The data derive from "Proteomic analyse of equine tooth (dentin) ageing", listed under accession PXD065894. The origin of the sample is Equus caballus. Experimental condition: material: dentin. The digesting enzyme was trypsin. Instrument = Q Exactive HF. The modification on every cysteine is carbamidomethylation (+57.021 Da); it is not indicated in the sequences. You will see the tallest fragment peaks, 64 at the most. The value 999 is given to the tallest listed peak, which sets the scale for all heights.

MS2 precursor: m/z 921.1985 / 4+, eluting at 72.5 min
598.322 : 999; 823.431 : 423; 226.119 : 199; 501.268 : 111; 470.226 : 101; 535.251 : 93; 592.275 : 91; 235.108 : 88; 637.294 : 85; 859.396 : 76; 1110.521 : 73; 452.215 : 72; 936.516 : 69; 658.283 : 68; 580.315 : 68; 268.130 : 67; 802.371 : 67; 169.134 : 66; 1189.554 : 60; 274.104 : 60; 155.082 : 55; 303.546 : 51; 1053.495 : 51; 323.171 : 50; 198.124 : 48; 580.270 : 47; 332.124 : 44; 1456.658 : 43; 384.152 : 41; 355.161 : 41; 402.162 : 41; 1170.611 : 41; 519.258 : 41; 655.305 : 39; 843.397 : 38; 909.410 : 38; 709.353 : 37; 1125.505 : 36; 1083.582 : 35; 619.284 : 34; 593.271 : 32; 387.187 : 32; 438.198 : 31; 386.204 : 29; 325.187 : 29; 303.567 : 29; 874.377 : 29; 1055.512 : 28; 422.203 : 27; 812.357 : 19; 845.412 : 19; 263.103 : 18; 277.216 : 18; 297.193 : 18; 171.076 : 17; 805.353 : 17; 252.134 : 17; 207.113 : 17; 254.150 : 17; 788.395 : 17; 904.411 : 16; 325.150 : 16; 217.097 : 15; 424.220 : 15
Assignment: TGDAGPVGPP(+15.99)GPP(+15.99)GPP(+15.99)GPPGPPSGGFDFSFLPQPPQEK [speculative]; TGDAGPVGPP(+15.99)GPP(+15.99)GPPGPP(+15.99)GPPSGGFDFSFLPQPPQEK [speculative]
Too few site-determining ions to place the modification firmly.
Measured neutral mass: 3680.765 Da
Peak annotations, assuming the first: 155.082 [GP internal] | 171.076 [P(+15.99)G internal] | 198.124 [PQ-CO internal] | 207.113 [FS-CO internal] | 217.097 [FS-H2O internal] | 226.119 [PQ internal] | 235.108 [FS internal] | 252.134 [GPP internal] | 254.150 [GPV internal] | 263.103 [FD internal] | 268.130 [GPP(+15.99) internal] | 274.104 [b3] | 323.171 [PQP internal] | 325.150 [GPP(+15.99)G internal] | 325.187 [AGPV internal] | 355.161 [PQE internal] | 384.152 [b5-H2O] | 386.204 [y3-H2O] | 387.187 [y3-NH3] | 402.162 [b5] | 422.203 [P(+15.99)GPPG internal] | 438.198 [P(+15.99)GPP(+15.99)G internal] | 452.215 [PPQE internal] | 501.268 [y4] | 519.258 [PP(+15.99)GPPG internal] | 535.251 [PP(+15.99)GPP(+15.99)G internal] | 580.270 [b7-H2O] | 580.315 [y5-H2O] | 598.322 [y5] | 637.294 [b8-H2O] | 655.305 [b8] | 709.353 [y6-NH3] | 823.431 [y7] | 904.411 [b11-H2O] | 936.516 [y8] | 1083.582 [y9] | 1170.611 [y10] | 1189.554 [b14] | 1456.658 [b17]